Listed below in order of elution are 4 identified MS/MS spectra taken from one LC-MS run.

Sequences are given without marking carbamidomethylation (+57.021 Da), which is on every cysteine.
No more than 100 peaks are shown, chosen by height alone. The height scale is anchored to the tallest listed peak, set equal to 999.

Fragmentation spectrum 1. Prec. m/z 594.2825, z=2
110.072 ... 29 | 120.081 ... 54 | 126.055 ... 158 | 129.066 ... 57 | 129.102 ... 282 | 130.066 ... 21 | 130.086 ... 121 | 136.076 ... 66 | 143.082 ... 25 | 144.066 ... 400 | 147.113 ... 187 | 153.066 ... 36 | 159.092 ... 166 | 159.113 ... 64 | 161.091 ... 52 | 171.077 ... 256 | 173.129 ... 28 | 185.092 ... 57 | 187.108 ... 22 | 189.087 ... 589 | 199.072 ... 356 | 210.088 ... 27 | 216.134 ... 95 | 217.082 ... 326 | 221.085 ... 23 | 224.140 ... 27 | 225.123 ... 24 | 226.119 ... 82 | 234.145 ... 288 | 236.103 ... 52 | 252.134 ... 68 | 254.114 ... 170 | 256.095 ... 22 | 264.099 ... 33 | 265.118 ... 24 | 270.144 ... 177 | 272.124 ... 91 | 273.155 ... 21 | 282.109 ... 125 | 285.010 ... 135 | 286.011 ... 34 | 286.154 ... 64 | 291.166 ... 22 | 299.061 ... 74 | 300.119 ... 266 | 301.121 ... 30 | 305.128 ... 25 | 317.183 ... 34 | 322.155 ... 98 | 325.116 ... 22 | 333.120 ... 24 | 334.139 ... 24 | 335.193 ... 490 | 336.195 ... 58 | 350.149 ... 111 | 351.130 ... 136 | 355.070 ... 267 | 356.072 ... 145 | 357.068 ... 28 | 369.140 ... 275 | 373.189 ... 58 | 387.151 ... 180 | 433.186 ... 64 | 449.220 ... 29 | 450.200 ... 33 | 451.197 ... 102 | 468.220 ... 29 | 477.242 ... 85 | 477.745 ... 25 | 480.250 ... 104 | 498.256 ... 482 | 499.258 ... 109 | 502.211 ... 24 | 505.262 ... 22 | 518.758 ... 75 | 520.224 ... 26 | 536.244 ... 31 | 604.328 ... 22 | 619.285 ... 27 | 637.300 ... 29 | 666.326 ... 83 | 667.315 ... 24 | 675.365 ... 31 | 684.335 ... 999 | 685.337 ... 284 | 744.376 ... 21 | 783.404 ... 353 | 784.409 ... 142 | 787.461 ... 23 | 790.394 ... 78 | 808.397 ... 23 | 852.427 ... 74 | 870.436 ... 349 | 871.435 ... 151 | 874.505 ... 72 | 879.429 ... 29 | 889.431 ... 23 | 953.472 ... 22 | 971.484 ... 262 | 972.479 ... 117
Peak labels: 147.113 y1, 234.145 y2, 335.193 y3, 498.256 y4, 684.335 y5, 783.404 y6, 870.436 y7, 971.484 y8, 217.082 b2, 129.102 y1-H2O, 130.086 y1-NH3, 216.134 y2-H2O, 317.183 y3-H2O, 480.250 y4-H2O, 666.326 y5-H2O, 667.315 y5-NH3, 852.427 y7-H2O, 953.472 y8-H2O, 477.242 y8-H2O++, 199.072 b2-H2O, 300.119 b3-H2O, 387.151 b4-H2O, 189.087 a2, 159.113 internal SV-CO, 187.108 internal SV, 265.118 internal YT, 286.154 internal VW, 322.155 internal WY-CO, 350.149 internal WY, 373.189 internal SVW, 433.186 internal WYT-H2O, 449.220 internal VWY, 451.197 internal WYT, 136.076 Imm-Y, 159.092 Imm-W, 301.121 b3-H2O M+1, 336.195 y3 M+1, 477.745 y8-H2O++ M+1, 499.258 y4 M+1, 685.337 y5 M+1, 784.409 y6 M+1, 871.435 y7 M+1, 972.479 y8 M+1
Best match: N(+0.98)TTSVWYTSK
Posterior probability: 0.99
Runners-up: none
Formula: C53H78N12O19
Bonds covered: 8 of 9
Precursor neutral mass: 1186.550 Da
Order not fixed by the main ion series: N1-T2

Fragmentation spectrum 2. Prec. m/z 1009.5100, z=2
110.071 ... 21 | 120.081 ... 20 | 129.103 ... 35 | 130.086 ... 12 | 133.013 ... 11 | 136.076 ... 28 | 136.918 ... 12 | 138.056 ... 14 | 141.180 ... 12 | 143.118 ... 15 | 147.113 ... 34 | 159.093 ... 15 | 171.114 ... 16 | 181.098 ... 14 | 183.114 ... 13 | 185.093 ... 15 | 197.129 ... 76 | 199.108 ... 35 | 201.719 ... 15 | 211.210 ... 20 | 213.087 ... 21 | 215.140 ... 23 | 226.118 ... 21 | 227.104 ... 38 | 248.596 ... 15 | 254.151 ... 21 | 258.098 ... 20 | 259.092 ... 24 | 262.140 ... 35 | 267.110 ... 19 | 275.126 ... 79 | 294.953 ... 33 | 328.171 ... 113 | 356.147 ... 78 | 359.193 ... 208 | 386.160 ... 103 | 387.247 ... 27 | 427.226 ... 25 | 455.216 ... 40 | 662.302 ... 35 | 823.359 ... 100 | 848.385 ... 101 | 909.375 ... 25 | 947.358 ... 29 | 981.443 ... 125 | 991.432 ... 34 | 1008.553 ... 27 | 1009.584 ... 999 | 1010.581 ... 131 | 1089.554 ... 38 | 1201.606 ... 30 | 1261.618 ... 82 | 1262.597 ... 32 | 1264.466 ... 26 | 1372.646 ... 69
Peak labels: 147.113 y1, 262.140 y2, 359.193 y3, 662.302 y6, 848.385 y7, 1089.554 y9, 1261.618 y11, 215.140 b2, 129.103 y1-H2O, 130.086 y1-NH3, 1372.646 y12-NH3, 197.129 b2-H2O, 328.171 b3-H2O, 143.118 internal LG-CO, 171.114 internal LG, 185.093 internal DP-CO, 213.087 internal DP, 159.093 Imm-W
Best match: ITMLGIQGDLKWSTDPDK
Posterior probability: 0.90
Runners-up: none
Formula: C89H144N22O29S
Bonds covered: 8 of 17
Precursor neutral mass: 2017.005 Da
Order not fixed by the main ion series: I1-T2, M3-Q7, G8-D9, L10-K11, S13-D15

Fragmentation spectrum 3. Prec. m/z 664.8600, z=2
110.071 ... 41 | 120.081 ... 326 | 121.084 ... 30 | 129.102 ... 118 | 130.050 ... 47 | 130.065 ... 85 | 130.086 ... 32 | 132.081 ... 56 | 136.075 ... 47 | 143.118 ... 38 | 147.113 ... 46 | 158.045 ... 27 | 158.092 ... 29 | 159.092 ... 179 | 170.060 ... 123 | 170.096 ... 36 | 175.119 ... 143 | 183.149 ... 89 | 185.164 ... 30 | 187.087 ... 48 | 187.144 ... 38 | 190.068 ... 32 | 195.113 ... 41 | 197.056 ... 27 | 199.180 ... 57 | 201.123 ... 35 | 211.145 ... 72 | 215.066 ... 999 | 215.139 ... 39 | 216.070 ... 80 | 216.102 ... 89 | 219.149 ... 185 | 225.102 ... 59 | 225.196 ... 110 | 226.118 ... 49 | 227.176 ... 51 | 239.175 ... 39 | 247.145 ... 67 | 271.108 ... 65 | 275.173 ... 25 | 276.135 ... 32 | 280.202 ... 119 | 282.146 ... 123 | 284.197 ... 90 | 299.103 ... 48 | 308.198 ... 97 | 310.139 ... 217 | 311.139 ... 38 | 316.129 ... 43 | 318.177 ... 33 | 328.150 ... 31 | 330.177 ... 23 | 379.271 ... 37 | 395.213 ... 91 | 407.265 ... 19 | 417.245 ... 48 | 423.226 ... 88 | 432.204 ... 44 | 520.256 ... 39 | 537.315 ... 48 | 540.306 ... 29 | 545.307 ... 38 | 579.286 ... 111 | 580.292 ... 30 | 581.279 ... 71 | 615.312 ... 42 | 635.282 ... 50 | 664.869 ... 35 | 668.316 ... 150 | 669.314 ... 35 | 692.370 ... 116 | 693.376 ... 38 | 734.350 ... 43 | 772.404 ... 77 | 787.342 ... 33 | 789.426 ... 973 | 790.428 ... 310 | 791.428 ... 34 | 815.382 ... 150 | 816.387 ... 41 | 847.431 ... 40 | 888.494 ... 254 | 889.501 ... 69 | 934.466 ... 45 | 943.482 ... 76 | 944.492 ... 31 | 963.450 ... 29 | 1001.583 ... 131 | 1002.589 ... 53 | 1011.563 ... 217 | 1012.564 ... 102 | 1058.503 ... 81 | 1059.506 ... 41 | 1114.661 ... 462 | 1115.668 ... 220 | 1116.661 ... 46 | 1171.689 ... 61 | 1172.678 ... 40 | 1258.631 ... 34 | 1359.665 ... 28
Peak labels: 175.119 y1, 579.286 y4, 692.370 y5, 789.426 y6, 395.213 y6++, 888.494 y7, 1001.583 y8, 1114.661 y9, 1171.689 y10, 158.045 b1, 215.066 b2, 328.150 b3, 540.306 b5, 158.092 y1-NH3, 772.404 y6-NH3, 197.056 b2-H2O, 310.139 b3-H2O, 423.226 b4-H2O, 130.050 a1, 183.149 internal PI-CO, 199.180 internal LI-CO, 211.145 internal PI, 227.176 internal LI, 276.135 internal FQ, 284.197 internal GLI, 615.312 internal PIFQE, 120.081 Imm-F, 121.084 Imm-F M+1, 216.070 b2 M+1, 580.292 y4 M+1, 693.376 y5 M+1, 790.428 y6 M+1, 791.428 y6 M+2, 889.501 y7 M+1, 1002.589 y8 M+1, 1115.668 y9 M+1
Best match: (+42.01)-DGLIVPIFQER
Posterior probability: 0.90
Runners-up: none
Formula: C61H97N15O18
Bonds covered: 8 of 10
Precursor neutral mass: 1327.705 Da
Order not fixed by the main ion series: F8-E10

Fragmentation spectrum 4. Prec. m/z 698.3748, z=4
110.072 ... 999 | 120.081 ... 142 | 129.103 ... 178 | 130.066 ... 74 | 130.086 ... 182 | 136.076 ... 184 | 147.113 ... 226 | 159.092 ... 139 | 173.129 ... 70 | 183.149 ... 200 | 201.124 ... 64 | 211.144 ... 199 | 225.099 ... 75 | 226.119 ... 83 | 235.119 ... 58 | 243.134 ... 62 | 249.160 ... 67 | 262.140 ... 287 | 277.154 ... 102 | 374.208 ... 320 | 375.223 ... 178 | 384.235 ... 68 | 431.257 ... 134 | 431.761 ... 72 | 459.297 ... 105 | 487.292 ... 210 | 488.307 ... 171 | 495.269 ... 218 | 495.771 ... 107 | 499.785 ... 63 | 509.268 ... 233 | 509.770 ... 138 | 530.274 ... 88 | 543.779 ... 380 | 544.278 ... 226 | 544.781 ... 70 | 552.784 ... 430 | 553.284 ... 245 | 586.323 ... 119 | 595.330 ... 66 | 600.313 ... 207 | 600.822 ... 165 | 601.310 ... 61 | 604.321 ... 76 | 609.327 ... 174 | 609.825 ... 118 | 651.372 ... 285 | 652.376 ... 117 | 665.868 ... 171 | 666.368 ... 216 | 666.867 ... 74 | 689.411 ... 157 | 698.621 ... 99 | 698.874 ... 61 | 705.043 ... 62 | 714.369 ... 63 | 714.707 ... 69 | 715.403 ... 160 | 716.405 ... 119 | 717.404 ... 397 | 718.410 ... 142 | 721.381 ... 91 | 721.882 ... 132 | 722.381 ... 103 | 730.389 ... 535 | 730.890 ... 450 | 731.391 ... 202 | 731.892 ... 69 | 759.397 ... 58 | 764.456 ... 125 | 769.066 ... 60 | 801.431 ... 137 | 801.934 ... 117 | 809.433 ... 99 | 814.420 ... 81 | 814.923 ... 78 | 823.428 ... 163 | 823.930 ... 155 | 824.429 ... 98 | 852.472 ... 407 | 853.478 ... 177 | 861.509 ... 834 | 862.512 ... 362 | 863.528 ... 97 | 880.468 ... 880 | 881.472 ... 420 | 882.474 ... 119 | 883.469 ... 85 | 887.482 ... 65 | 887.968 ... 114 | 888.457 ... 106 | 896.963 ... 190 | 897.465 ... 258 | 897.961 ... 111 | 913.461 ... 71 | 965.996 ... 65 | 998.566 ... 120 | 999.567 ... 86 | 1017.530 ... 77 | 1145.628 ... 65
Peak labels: 147.113 y1, 262.140 y2, 375.223 y3, 488.307 y4, 651.372 y5, 764.456 y6, 861.509 y7, 431.257 y7++, 998.566 y8, 499.785 y8++, 1145.628 y9, 666.368 y10++, 887.482 y14++, 384.235 b3, 604.321 b5, 717.404 b6, 880.468 b7, 1017.530 b8, 509.268 b8++, 552.784 b9++, 609.327 b10++, 665.868 b11++, 730.389 b12++, 823.428 b13++, 896.963 b14++, 129.103 y1-H2O, 130.086 y1-NH3, 530.274 b4-NH3, 543.779 b9-H2O++, 721.381 b12-H2O++, 721.882 b12-NH3++, 814.420 b13-H2O++, 888.457 b14-NH3++, 689.411 a6, 852.472 a7, 173.129 internal SL-CO, 183.149 internal PL-CO, 201.124 internal SL, 211.144 internal PL, 225.099 internal HS, 235.119 internal HP, 243.134 internal LE, 249.160 internal LY-CO, 277.154 internal LY, 374.208 internal PLY, 487.292 internal PLYL, 495.269 internal FHPL, 715.403 internal PLYLLD, 110.072 Imm-H, 120.081 Imm-F, 136.076 Imm-Y, 159.092 Imm-W, 431.761 y7++ M+1, 509.770 b8++ M+1, 544.278 b9-H2O++ M+1, 544.781 b9-H2O++ M+2, 553.284 b9++ M+1, 609.825 b10++ M+1, 652.376 y5 M+1, 666.867 y10++ M+1, 716.405 internal PLYLLD M+1, 718.410 b6 M+1, 722.381 b12-NH3++ M+1, 730.890 b12++ M+1, 731.391 b12++ M+2, 731.892 b12++ M+3, 814.923 b13-H2O++ M+1, 823.930 b13++ M+1, 824.429 b13++ M+2, 853.478 a7 M+1, 862.512 y7 M+1, 881.472 b7 M+1, 882.474 b7 M+2, 897.465 b14++ M+1, 897.961 b14++ M+2, 999.567 y8 M+1
Best match: NIRYGLYHSLLEWFHPLYLLDK
Posterior probability: 0.99
Runners-up: none
Formula: C136H196N32O32
Bonds covered: 18 of 21
Precursor neutral mass: 2789.470 Da
Order not fixed by the main ion series: N1-R3, Y4-G5

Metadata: The origin of the sample is Homo sapiens. Proteolytic enzyme: trypsin. The spectra were recorded with HCD fragmentation.